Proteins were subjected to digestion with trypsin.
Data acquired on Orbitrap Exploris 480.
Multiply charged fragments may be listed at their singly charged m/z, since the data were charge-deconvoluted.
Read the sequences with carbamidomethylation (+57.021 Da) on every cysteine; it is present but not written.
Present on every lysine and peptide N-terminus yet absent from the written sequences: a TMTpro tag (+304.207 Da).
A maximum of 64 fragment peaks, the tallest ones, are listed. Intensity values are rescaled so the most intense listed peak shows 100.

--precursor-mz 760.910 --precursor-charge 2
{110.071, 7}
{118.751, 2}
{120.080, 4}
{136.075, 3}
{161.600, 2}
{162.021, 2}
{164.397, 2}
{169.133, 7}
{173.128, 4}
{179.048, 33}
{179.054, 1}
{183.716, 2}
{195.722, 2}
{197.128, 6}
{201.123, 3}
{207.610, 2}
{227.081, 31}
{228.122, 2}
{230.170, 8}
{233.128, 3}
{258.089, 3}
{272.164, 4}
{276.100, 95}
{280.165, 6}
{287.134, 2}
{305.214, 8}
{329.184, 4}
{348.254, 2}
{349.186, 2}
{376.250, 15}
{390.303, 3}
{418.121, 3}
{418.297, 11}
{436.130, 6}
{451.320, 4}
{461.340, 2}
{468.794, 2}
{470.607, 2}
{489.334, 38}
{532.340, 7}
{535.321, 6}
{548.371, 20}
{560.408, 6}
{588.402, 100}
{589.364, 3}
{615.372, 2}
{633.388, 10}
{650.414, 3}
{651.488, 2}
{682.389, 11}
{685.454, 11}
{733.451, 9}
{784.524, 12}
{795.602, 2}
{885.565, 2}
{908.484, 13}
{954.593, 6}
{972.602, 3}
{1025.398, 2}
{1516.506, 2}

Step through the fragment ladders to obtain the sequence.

The precursor is at m/z 760.910, its charge is 2+, and its neutral mass is 1519.805 Da.

y series from the C-terminal end, starting value H2O + H+ (19.018):
y1 179.048: +160.030 = C(+57.02)
y2 276.100: +97.052 = P
y3 436.130: +160.030 = C(+57.02)
Remainder from the last y ion to MH+: 1084.68 = residues not identified by this step

b ladder from the N-terminus, baseline proton = 1.007:
b1 376.250: +375.243 = A with the terminal +304.21
b2 489.334: +113.084 = L/I
b3 588.402: +99.068 = V
b4 685.454: +97.052 = P
b5 784.524: +99.070 = V
b6 885.565: +101.041 = T
b7 972.602: +87.037 = S

The complement of y 436.130 lies 113.09 from b 972.602: L/I

So the match is ALVPVTSLCPC, and its mass works out to 1519.806 Da. These steps cannot tell L from I.

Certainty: 99%
Identified fragments:
  179.05 y(1)
  276.10 y(2)
  436.13 y(3)
  376.25 b(1)
  489.33 b(2)
  588.40 b(3)
  685.45 b(4)
  784.52 b(5)
  885.57 b(6)
  972.60 b(7)
  258.09 y(2)-H2O
  418.12 y(3)-H2O
  954.59 b(7)-H2O
  348.25 a(1)
  461.34 a(2)
  560.41 a(3)
  169.13 internal VP-CO
  173.13 internal VT-CO
  197.13 internal VP
  201.12 internal VT
  305.21 intact tag